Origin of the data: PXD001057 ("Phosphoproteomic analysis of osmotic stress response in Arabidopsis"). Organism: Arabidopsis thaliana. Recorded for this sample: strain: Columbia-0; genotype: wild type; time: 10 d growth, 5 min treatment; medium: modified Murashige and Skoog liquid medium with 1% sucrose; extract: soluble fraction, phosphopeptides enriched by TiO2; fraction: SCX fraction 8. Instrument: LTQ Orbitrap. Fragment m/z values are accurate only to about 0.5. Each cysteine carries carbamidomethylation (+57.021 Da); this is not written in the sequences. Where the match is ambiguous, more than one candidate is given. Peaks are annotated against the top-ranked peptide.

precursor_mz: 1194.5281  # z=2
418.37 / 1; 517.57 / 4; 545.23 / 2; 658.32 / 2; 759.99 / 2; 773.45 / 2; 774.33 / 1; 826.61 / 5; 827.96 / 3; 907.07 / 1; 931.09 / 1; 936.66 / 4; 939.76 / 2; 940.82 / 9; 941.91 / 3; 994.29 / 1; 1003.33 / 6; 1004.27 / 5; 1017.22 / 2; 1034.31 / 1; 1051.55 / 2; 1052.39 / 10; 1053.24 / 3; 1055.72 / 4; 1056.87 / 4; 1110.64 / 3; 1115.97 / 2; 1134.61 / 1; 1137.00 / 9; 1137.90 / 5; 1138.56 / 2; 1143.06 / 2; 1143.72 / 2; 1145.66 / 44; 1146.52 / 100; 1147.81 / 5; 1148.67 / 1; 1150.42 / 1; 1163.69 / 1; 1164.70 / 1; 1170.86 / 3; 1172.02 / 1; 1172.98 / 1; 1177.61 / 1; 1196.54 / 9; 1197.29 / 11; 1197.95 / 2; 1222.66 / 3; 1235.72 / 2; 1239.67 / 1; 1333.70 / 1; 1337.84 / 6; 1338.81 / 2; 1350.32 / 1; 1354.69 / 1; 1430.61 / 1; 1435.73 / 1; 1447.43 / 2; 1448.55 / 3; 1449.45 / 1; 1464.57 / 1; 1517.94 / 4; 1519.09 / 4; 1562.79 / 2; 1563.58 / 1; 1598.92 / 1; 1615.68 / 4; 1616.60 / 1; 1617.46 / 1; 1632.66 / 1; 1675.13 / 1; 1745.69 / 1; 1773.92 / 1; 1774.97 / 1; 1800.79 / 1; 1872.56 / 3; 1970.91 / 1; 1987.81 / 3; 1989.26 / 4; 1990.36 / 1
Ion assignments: 826.61 y7, 940.82 y8, 1055.72 y9, 1170.86 y10, 1337.84 y11, 1615.68 y13, 1052.39 y18++, 658.32 b7, 936.66 b9, 1051.55 b10, 1448.55 b13, 1562.79 b14, 1517.94 y13-H3PO4, 1003.33 y18-H3PO4++, 1235.72 b12-H3PO4, 1773.92 b17-H3PO4, 1987.81 b19-H3PO4, 1145.66 parent-H3PO4++, 941.91 y8 isotope, 1172.02 y10 isotope, 1338.81 y11 isotope, 1449.45 b13 isotope, 1519.09 y13-H3PO4 isotope, 1616.60 y13 isotope, 1774.97 b17-H3PO4 isotope
Suggested sequence: AVDAGMLDYDS(+79.97)DDNPIVVDKR (prob. 99%)
Modified residues: phosphorylation on S11; Elemental formula: C97H155N26O40PS; Theoretical neutral mass: 2387.0352 Da; Share of listed intensity explained: 36%; Precursor neutral mass: 2387.042 Da; Residues whose order the peaks leave open: A1-D3, A4-L7, P15-R21